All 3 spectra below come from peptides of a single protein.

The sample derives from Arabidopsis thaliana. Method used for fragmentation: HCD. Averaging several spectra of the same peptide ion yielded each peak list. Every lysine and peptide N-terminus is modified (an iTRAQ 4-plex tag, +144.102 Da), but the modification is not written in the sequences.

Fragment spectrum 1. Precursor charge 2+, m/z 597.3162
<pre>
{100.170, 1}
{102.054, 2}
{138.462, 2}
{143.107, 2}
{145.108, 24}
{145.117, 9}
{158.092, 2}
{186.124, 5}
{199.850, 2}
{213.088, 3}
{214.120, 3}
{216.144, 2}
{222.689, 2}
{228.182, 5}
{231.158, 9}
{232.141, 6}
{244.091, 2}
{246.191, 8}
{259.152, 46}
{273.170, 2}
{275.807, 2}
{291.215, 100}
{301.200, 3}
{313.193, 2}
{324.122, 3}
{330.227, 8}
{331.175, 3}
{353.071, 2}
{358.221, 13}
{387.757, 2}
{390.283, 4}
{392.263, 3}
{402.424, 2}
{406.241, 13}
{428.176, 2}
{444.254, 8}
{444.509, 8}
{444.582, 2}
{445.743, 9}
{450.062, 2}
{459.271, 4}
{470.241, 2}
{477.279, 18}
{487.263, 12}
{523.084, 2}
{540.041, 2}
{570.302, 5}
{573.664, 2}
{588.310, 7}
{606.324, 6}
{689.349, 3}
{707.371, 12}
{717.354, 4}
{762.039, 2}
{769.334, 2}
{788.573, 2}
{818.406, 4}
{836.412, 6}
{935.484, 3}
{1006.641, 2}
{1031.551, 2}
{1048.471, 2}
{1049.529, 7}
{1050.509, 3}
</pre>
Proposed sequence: NVETEADK
Assignment confidence: 0.99
Other contenders: -
Labelled peaks:
<pre>
{100.170, 1} (?)
{102.054, 2} (immonium E)
{138.462, 2} (?)
{143.107, 2} (?)
{145.108, 24} (cleaved tag)
{145.117, 9} (?)
{158.092, 2} (?)
{186.124, 5} (?)
{199.850, 2} (?)
{213.088, 3} (?)
{214.120, 3} (?)
{216.144, 2} (?)
{222.689, 2} (?)
{228.182, 5} (?)
{231.158, 9} (a1+)
{232.141, 6} (?)
{244.091, 2} (?)
{246.191, 8} (?)
{259.152, 46} (b1+)
{273.170, 2} (?)
{275.807, 2} (?)
{291.215, 100} (y1+)
{301.200, 3} (?)
{313.193, 2} (?)
{324.122, 3} (?)
{330.227, 8} (a2+)
{331.175, 3} (?)
{353.071, 2} (?)
{358.221, 13} (b2+)
{387.757, 2} (?)
{390.283, 4} (?)
{392.263, 3} (?)
{402.424, 2} (?)
{406.241, 13} (y2+)
{428.176, 2} (?)
{444.254, 8} (?)
{444.509, 8} (?)
{444.582, 2} (?)
{445.743, 9} (?)
{450.062, 2} (?)
{459.271, 4} (a3+)
{470.241, 2} (b3-NH3+)
{477.279, 18} (y3+)
{487.263, 12} (b3+)
{523.084, 2} (?)
{540.041, 2} (?)
{570.302, 5} (b4-H2O+)
{573.664, 2} (?)
{588.310, 7} (b4+)
{606.324, 6} (y4+)
{689.349, 3} (?)
{707.371, 12} (y5+)
{717.354, 4} (b5+)
{762.039, 2} (?)
{769.334, 2} (?)
{788.573, 2} (?)
{818.406, 4} (y6-H2O+)
{836.412, 6} (y6+)
{935.484, 3} (y7+)
{1006.641, 2} (?)
{1031.551, 2} (?)
{1048.471, 2} (?)
{1049.529, 7} (?)
{1050.509, 3} (?)
</pre>

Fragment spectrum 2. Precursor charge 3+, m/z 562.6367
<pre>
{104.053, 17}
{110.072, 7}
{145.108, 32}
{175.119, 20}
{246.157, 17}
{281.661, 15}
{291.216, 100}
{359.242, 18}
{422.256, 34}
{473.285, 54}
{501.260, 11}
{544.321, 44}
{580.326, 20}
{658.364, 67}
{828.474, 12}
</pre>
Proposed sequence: TINANIGMFGTMK
Assignment confidence: 0.99
Other contenders: -
Labelled peaks:
<pre>
{104.053, 17} (immonium M)
{110.072, 7} (?)
{145.108, 32} (cleaved tag)
{175.119, 20} (?)
{246.157, 17} (b1+)
{281.661, 15} (y4-H2O++)
{291.216, 100} (y1+)
{359.242, 18} (b2+)
{422.256, 34} (y2+)
{473.285, 54} (b3+)
{501.260, 11} (?)
{544.321, 44} (b4+)
{580.326, 20} (y4+)
{658.364, 67} (b5+)
{828.474, 12} (b7+)
</pre>

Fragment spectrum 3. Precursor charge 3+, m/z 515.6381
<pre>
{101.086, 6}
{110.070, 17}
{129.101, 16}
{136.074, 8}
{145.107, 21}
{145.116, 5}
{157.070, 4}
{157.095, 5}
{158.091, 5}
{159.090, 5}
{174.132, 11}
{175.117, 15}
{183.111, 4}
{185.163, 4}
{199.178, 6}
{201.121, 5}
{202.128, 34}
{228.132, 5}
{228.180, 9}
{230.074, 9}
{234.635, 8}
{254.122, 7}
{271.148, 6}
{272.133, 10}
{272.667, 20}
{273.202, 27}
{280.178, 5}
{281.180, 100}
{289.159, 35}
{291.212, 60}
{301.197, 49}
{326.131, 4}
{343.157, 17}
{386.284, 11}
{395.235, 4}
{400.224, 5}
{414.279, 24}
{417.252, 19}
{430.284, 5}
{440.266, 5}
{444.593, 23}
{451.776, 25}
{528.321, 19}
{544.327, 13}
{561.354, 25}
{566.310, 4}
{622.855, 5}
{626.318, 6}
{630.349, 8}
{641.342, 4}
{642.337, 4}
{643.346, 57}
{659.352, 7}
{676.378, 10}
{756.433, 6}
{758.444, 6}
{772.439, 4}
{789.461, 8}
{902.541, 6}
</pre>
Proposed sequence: GVLNDLLDNRK
Assignment confidence: 0.99
Other contenders: -
Labelled peaks:
<pre>
{101.086, 6} (?)
{110.070, 17} (?)
{129.101, 16} (?)
{136.074, 8} (?)
{145.107, 21} (cleaved tag)
{145.116, 5} (?)
{157.070, 4} (?)
{157.095, 5} (?)
{158.091, 5} (?)
{159.090, 5} (?)
{174.132, 11} (a1+)
{175.117, 15} (?)
{183.111, 4} (?)
{185.163, 4} (?)
{199.178, 6} (?)
{201.121, 5} (?)
{202.128, 34} (b1+)
{228.132, 5} (int(LN))
{228.180, 9} (?)
{230.074, 9} (int(ND))
{234.635, 8} (?)
{254.122, 7} (?)
{271.148, 6} (int(NR))
{272.133, 10} (?)
{272.667, 20} (y3-NH3++)
{273.202, 27} (a2+)
{280.178, 5} (?)
{281.180, 100} (y3++)
{289.159, 35} (?)
{291.212, 60} (y1+)
{301.197, 49} (b2+)
{326.131, 4} (?)
{343.157, 17} (int(LND))
{386.284, 11} (a3+)
{395.235, 4} (y5++)
{400.224, 5} (?)
{414.279, 24} (b3+)
{417.252, 19} (?)
{430.284, 5} (y2-NH3+)
{440.266, 5} (?)
{444.593, 23} (?)
{451.776, 25} (y6++)
{528.321, 19} (b4+)
{544.327, 13} (y3-NH3+)
{561.354, 25} (y3+)
{566.310, 4} (y8++)
{622.855, 5} (y9++)
{626.318, 6} (b5-NH3+)
{630.349, 8} (?)
{641.342, 4} (?)
{642.337, 4} (?)
{643.346, 57} (b5+)
{659.352, 7} (y4-NH3+)
{676.378, 10} (y4+)
{756.433, 6} (b6+)
{758.444, 6} (?)
{772.439, 4} (y5-NH3+)
{789.461, 8} (y5+)
{902.541, 6} (y6+)
</pre>

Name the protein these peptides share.
ATP synthase subunit b, chloroplastic (atpF, P56759).

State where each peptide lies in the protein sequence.
GVLNDLLDNRK (47-57), NVETEADK (87-94), TINANIGMFGTMK (168-180).

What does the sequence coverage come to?
The covered part amounts to 32 of 184 residues (17%).